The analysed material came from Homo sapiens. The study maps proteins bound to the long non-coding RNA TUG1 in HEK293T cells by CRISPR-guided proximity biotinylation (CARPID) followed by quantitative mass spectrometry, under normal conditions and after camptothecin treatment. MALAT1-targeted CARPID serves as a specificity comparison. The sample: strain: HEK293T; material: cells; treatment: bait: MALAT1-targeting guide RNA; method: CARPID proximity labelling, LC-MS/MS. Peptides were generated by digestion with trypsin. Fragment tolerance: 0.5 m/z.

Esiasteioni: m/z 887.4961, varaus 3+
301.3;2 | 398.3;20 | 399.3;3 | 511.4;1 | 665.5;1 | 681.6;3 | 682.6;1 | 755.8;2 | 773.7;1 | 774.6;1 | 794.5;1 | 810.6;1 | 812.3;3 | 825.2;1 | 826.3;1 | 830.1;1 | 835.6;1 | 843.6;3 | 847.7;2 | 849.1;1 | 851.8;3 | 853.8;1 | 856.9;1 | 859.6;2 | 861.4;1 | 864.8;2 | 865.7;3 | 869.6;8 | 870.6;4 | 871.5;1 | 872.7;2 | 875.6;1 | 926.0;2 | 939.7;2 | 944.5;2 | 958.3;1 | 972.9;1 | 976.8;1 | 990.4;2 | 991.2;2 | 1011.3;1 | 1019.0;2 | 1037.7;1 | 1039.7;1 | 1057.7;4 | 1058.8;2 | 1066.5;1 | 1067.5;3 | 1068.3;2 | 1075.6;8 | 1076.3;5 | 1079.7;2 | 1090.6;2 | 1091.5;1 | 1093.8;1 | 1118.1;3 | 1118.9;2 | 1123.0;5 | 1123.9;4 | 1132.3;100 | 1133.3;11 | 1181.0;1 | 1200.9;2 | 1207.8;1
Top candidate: LTEVKDELEPLLELVEQ(+0.98)GIIPPGK (85%)
Modified residues: deamidation on Q17 | Theoretical neutral mass: 2659.4572 Da | Explained intensity: 56% | Bonds covered: 6 of 23 | Source protein: Something about silencing protein 10 (UTP3, Q9NQZ2) | Taxon: Homo sapiens | Measured neutral mass: 2659.466 Da
Labelled peaks:
398.3  y4
681.6  y7
1057.7  b9
812.3  b14²⁺
1019.0  b18²⁺
1075.6  b19²⁺
1132.3  b20²⁺
399.3  y4 13C
682.6  y7 13C
1058.8  b9 13C